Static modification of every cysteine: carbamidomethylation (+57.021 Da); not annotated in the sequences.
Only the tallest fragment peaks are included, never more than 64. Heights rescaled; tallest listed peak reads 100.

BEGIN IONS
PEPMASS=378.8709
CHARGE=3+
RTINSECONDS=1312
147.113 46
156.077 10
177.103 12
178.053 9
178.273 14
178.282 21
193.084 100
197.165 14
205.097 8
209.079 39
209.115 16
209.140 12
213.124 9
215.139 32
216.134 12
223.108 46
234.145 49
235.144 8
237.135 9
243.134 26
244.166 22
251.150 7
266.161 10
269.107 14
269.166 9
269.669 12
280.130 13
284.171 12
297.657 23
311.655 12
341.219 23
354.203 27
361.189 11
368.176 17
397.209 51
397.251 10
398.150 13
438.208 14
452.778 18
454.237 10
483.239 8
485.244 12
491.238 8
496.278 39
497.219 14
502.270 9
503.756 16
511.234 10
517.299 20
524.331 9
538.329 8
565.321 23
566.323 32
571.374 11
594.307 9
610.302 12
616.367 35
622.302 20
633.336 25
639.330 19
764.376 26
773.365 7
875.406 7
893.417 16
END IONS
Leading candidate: KLEMHVYSK, probability 0.99
PTMs: none
Elemental formula: C51H83N13O14S
Monoisotopic mass: 1133.5903 Da
Error: +0.5 ppm
Share of listed intensity explained: 38%
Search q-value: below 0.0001
Residues whose order the peaks leave open: none
Explained peaks:
147.113  y1
234.145  y2
397.209  y3
496.278  y4
633.336  y5
764.376  y6
893.417  y7
503.756  y8 2+
502.270  b4
639.330  b5
216.134  y2-H2O
875.406  y7-H2O
438.208  y7-H2O 2+
354.203  b3-NH3
485.244  b4-NH3
622.302  b5-NH3
311.655  b5-NH3 2+
361.189  b6-NH3 2+
368.176  internal MHV
398.150  internal EMH
497.219  internal EMHV
511.234  internal LEMH

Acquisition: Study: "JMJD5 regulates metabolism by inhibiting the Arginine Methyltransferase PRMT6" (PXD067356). Species in the dataset: Homo sapiens and Mus musculus. Conditions of this sample: genotype: JMJD5 wild type. Protease used: trypsin. Spectra were acquired by HCD fragmentation; the instrument was Orbitrap Fusion Lumos.